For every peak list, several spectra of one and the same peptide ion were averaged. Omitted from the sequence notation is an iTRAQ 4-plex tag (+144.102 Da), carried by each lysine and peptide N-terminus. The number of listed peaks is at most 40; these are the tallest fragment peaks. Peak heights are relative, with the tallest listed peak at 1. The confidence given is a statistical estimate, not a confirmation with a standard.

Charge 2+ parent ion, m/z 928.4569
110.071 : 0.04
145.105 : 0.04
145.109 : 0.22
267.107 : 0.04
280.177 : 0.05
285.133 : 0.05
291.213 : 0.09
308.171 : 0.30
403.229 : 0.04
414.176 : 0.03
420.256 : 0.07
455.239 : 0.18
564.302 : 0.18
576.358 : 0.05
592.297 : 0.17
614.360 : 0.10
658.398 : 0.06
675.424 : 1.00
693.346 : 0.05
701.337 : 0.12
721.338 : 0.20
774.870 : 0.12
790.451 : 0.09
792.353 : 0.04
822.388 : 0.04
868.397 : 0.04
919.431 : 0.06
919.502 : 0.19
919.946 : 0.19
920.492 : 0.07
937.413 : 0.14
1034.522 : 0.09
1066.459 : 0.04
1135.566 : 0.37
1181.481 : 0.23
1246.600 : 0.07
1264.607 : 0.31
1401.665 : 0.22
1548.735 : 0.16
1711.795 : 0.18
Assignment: YFHETDEDVREK, very strong, 99%
Chemical formula: C76[13C]6H122N20[15N]2O27 | Calculated monoisotopic mass: 1854.8992 Da | Intensity explained: 87% | Bonds covered: 11 of 11 | Order not fixed by the main ion series: none
What each peak is: 291.213 is y1, 420.256 is y2, 576.358 is y3, 675.424 is y4, 790.451 is y5, 1034.522 is y7, 1135.566 is y8, 1264.607 is y9, 1401.665 is y10, 701.337 is y10^2+, 1548.735 is y11, 774.870 is y11^2+, 308.171 is b1, 455.239 is b2, 592.297 is b3, 721.338 is b4, 822.388 is b5, 937.413 is b6, 1066.459 is b7, 1181.481 is b8, 403.229 is y2-NH3, 658.398 is y4-NH3, 1246.600 is y9-H2O, 280.177 is a1, 564.302 is a3, 693.346 is a4, 919.946 is p-NH3^2+, 267.107 is internal HE, 285.133 is internal FH, 414.176 is internal FHE, 110.071 is imm H, 145.109 is intact tag

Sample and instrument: The analysed material came from Plasmodium falciparum. Acquired with HCD fragmentation.